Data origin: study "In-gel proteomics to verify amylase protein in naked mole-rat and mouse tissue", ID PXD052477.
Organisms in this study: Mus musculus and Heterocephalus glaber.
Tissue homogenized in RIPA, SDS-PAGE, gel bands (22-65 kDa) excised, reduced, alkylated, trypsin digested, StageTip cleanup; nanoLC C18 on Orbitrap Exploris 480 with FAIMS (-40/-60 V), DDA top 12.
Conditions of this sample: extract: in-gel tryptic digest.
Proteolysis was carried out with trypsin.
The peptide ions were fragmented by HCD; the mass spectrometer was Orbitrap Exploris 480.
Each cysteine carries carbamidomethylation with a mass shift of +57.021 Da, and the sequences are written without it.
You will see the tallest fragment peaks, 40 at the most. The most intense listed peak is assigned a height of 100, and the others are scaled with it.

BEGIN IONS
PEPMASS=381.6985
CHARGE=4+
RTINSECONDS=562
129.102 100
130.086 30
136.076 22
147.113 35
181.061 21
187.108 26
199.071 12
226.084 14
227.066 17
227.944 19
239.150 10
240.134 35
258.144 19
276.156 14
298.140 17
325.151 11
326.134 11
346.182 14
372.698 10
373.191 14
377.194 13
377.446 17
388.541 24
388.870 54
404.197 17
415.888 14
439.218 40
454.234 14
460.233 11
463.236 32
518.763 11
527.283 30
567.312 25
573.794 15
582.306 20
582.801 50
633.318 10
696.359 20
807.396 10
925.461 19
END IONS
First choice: QDVQKTQEKYEK (confident, 99%)
Mods: none
Chemical formula: C65H106N18O24
Theoretical neutral mass: 1522.7627 Da
Mass error: +1.4 ppm
Intensity explained: 66%
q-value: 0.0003
Marked peaks:
m/z 129.102: y1-H2O
m/z 130.086: y1-NH3
m/z 136.076: immonium Y
m/z 147.113: y1
m/z 226.084: b2-H2O
m/z 227.066: b2-NH3
m/z 258.144: y2-H2O
m/z 276.156: y2
m/z 325.151: b3-H2O
m/z 326.134: b3-NH3
m/z 377.194: parent-H2O^4
m/z 377.446: parent-NH3^4
m/z 404.197: y6-NH3^2
m/z 439.218: y3
m/z 454.234: y7-H2O^2
m/z 463.236: y7^2
m/z 518.763: y8-NH3^2
m/z 527.283: y8^2
m/z 567.312: y4
m/z 582.306: y9-H2O^2
m/z 582.801: y9-NH3^2
m/z 696.359: y5
m/z 807.396: y6-NH3
m/z 925.461: y7